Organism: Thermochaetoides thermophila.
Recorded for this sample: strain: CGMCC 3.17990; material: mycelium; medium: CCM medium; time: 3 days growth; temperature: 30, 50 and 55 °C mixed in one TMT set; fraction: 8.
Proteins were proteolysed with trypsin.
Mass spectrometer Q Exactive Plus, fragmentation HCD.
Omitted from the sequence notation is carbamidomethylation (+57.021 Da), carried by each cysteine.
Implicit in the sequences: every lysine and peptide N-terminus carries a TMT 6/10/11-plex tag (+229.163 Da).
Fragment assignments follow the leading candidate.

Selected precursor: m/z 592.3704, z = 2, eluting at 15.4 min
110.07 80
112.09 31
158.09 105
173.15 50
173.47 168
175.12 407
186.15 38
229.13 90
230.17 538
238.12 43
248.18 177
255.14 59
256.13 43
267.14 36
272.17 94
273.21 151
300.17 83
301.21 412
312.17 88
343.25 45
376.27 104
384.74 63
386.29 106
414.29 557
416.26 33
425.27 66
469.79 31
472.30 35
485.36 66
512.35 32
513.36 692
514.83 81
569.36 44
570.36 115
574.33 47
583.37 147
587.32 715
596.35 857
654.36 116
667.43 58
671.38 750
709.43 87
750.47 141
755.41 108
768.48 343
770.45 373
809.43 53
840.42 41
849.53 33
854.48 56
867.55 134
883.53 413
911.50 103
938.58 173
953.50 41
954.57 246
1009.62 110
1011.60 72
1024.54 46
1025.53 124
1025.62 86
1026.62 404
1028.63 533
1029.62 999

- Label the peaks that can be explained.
  112.09 imm. R-NH3, 158.09 y1-NH3, 175.12 y1, 229.13 y2-NH3, 230.17 cleaved tag, 238.12 internal PGT-H2O, 256.13 internal PGT, 273.21 a1, 300.17 y3-NH3, 301.21 b1, 386.29 a2, 414.29 b2, 416.26 y4, 485.36 a3, 513.36 b3, 574.33 y6, 583.37 parent-H2O(2+), 654.36 y7-NH3, 667.43 b5, 671.38 y7, 750.47 b6-H2O, 768.48 b6, 770.45 y8, 849.53 b7-H2O, 867.55 b7, 883.53 y9, 938.58 b8, 1009.62 b9

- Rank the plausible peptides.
  AIVPGTVAAR
Confidence: very strong, 99%